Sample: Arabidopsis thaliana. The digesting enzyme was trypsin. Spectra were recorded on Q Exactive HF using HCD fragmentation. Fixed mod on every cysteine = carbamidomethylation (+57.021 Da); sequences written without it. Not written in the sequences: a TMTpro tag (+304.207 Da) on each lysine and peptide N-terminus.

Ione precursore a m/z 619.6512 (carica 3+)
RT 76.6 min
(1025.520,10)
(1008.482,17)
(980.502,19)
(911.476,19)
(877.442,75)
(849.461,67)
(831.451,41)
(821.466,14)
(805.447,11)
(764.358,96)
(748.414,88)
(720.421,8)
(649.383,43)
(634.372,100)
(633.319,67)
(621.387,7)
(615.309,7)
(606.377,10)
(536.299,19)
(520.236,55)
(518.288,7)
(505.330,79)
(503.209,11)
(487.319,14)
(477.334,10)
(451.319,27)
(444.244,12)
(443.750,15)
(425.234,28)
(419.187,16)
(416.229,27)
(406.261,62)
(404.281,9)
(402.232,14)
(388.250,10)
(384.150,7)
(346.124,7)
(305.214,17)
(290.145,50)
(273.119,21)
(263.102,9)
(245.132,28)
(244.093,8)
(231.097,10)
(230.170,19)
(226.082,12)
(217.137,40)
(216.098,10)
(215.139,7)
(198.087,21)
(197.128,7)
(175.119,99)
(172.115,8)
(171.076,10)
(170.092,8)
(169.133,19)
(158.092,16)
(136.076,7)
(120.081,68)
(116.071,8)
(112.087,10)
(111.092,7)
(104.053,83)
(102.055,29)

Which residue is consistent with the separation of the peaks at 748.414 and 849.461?
The two peaks differ by 101.047; this matches threonine (T), residue mass 101.048.

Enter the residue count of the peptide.
13 residues in total.

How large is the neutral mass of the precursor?
Computed: 1855.932 Da. Method: (m/z − 1.00728) × 3.

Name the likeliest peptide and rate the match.
TVENTMLMLTEDR
Assignment confidence: very high, 99%

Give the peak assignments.
102.055 (imm(E)) | 104.053 (imm(M)) | 112.087 (imm(R-17)) | 158.092 (y1-17) | 175.119 (y1) | 197.128 (internal-LT-18) | 198.087 (internal-NT-18) | 215.139 (internal-LT) | 216.098 (internal-NT) | 217.137 (internal-ML-28) | 226.082 (internal-EN-18) | 231.097 (internal-TE) | 244.093 (internal-EN) | 245.132 (internal-ML) | 273.119 (y2-17) | 290.145 (y2) | 305.214 (intact tag) | 346.124 (internal-TED) | 406.261 (b1) | 419.187 (y3) | 477.334 (a2) | 487.319 (b2-18) | 503.209 (y4-17) | 505.330 (b2) | 520.236 (y4) | 606.377 (a3) | 615.309 (y5-18) | 633.319 (y5) | 634.372 (b3) | 720.421 (a4) | 748.414 (b4) | 764.358 (y6) | 821.466 (a5) | 831.451 (b5-18) | 849.461 (b5) | 877.442 (y7) | 980.502 (b6) | 1008.482 (y8)

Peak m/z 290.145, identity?
The signal at m/z 290.145 is annotated y2: the last 2 residues (DR), charge 1+.

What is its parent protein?
Magnesium protoporphyrin IX methyltransferase, chloroplastic (CHLM, Q9SW18), residues 129 to 141.